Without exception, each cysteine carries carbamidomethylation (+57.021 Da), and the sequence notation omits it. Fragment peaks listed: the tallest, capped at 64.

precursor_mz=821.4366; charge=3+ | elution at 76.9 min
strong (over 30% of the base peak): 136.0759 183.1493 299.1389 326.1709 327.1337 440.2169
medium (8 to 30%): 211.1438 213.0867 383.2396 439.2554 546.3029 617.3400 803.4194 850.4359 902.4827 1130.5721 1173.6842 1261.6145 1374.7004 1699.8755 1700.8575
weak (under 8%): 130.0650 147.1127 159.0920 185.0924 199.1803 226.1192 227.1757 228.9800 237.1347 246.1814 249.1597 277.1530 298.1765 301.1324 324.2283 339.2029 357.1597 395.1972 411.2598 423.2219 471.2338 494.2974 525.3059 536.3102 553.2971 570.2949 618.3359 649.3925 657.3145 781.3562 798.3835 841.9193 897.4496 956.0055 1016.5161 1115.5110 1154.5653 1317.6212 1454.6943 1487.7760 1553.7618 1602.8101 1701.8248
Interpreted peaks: no assignments
Top hit: unknown
Observed mass: 2461.288 Da

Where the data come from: Digestion: trypsin. The measurements used Orbitrap Exploris 480 as the mass spectrometer and HCD for fragmentation.